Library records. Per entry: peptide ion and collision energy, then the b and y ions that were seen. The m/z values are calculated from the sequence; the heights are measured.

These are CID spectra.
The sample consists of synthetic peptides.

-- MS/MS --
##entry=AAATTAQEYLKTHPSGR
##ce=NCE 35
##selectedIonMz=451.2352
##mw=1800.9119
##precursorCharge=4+
143.081[30] b2|160.090[1] y3++|175.119[1] y1|185.100[1] y5+++|208.616[17] y4++|214.119[15] b3|232.140[1] y2|261.480[1] y7+++|
277.146[1] y5++|299.175[1] y8+++|315.166[11] b4|319.172[3] y3|327.670[1] y6++|353.530[7] y9+++|391.717[2] y7++|396.544[2] y10+++|
416.214[32] b5|416.225[32] y4|439.230[21] y11+++|462.905[67] b13+++|462.909[67] y12+++|487.251[3] b6|496.592[135] y13+++|524.267[9] b15+++|
529.791[2] y9++|530.274[245] y14+++|553.284[4] y5|553.953[999] y15+++|574.801[4] b11++|577.632[71] y16+++|594.312[5] y10++|615.310[1] b7|
625.325[1] b12++|654.332[1] y6|658.341[3] y11++|693.854[5] b13++|693.860[5] y12++|744.352[4] b8|744.384[4] y13++|782.427[1] y7|
794.908[1] y14++|814.407[1] b16++|830.426[1] y15++|1020.500[1] b10|1058.574[1] y9

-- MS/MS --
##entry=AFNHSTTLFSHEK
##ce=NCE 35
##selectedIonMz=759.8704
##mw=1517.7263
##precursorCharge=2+
219.113[8] b2|276.155[46] y2|333.156[22] b3|380.175[3] b7++|413.214[142] y3|431.227[8] y7++|470.215[166] b4|500.246[384] y4|
510.251[11] b9++|525.267[21] y9++|557.247[260] b5|593.796[499] y10++|622.296[134] b11++|647.315[383] y5|650.818[624] y11++|658.294[102] b6|
686.818[890] b12++|724.352[323] y12++|861.446[301] y7|872.426[201] b8|962.494[669] y8|1019.495[304] b9|1049.526[999] y9|1106.526[163] b10|
1186.585[265] y10|1243.585[100] b11|1300.628[76] y11|1372.628[53] b12|1447.696[2] y12

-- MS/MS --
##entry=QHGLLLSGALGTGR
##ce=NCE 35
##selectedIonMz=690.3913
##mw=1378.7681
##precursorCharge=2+
232.140[69] y2|266.125[84] b2|316.180[7] y7++|323.146[34] b3|333.188[54] y3|375.219[28] b7++|390.210[346] y4|416.238[35] y9++|
436.230[67] b4|472.780[27] y10++|503.294[208] y5|524.301[36] b11++|529.322[16] y11++|549.314[147] b5|574.331[97] y6|603.336[44] b13++|
626.362[271] y13++|631.352[484] y7|662.398[999] b6|718.384[875] y8|749.430[126] b7|806.452[31] b8|831.468[711] y9|877.489[59] b9|
944.552[493] y10|990.573[114] b10|1047.595[39] b11|1057.636[103] y11|1114.658[590] y12|1148.642[44] b12|1205.664[30] b13|1251.717[16] y13